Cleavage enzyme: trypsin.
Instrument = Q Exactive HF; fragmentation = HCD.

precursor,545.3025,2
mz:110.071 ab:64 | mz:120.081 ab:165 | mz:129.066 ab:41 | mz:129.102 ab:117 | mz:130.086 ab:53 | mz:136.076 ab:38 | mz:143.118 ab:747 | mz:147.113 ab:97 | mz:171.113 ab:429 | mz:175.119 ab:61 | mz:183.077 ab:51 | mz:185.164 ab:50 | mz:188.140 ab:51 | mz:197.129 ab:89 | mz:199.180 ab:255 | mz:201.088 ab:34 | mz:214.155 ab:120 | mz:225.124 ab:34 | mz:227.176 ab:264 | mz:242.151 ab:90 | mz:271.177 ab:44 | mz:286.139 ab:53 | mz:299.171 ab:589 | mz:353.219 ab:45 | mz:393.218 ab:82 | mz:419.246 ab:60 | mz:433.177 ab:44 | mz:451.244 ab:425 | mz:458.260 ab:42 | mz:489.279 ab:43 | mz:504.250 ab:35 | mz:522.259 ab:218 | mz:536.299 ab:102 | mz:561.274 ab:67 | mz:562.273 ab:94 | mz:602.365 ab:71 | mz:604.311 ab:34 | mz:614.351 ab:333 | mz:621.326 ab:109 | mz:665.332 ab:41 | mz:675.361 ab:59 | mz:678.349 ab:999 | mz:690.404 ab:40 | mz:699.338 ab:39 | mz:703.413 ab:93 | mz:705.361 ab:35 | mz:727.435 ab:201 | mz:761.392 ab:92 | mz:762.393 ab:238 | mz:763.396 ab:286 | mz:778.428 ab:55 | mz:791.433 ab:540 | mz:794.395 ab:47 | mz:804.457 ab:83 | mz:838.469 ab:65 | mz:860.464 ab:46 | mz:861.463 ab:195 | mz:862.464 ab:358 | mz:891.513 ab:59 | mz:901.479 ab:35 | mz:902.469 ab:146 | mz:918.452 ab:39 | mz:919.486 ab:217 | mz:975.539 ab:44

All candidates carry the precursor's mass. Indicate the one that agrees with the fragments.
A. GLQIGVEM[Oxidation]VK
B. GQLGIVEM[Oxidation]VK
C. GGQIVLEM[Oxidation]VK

Best fit: A
Per candidate, the matched b and y ions number 9 for A, 6 for B and 4 for C.

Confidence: confident, 99%
What each peak is: y1-18 at 129.102, y1-17 at 130.086, a2 at 143.118, y1 at 147.113, b2 at 171.113, internal LQ-28 at 214.155, internal LQ at 242.151, a3 at 271.177, internal GVE at 286.139, b3 at 299.171, y3 at 393.218, internal GVEM[Oxidation] at 433.177, y8-18(2+) at 451.244, y4-64 at 458.260, y4-18 at 504.250, y4 at 522.259, precursor-18(2+) at 536.299, y6-64 at 614.351, y5 at 621.326, y6 at 678.349, y7-64 at 727.435, y7 at 791.433, y8-18 at 901.479, y8-17 at 902.469, y8 at 919.486